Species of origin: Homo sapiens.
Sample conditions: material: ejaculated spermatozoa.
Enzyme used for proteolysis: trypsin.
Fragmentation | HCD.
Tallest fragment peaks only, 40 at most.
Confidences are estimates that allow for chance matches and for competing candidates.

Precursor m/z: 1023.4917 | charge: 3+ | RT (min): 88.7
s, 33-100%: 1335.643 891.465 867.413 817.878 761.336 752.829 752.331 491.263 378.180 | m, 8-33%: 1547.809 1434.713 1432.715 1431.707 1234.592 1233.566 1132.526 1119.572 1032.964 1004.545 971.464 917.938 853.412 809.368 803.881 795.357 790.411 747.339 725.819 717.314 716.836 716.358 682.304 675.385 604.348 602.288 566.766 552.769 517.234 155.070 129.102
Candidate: LKENNHC[Carbamidomethyl]HVAC[Carbamidomethyl]SALVTDDLTDAIIC[Carbamidomethyl]AK, probability 99%
Mass error: +0.2 ppm | Matched intensity: 80% | Source protein: Lysozyme-like protein 2 (LYZL2, Q7Z4W2) | Location: 88-114 | Precursor neutral mass: 3067.453 Da | Residues the ladder does not order: L1-H8, C25-K27
Explained peaks: 129.102 y1-H2O | 378.180 y3 | 491.263 y4 | 517.234 b8++ | 566.766 b9++ | 602.288 b10++ | 604.348 y5 | 675.385 y6 | 682.304 b11++ | 725.819 b12++ | 752.331 b13-H2O++ | 752.829 b13-NH3++ | 761.336 b13++ | 790.411 y7 | 809.368 b14-NH3++ | 817.878 b14++ | 867.413 b15++ | 891.465 y8 | 917.938 b16++ | 1004.545 y9 | 1032.964 b18++ | 1119.572 y10 | 1132.526 b9 | 1234.592 y11 | 1335.643 y12 | 1434.713 y13 | 1547.809 y14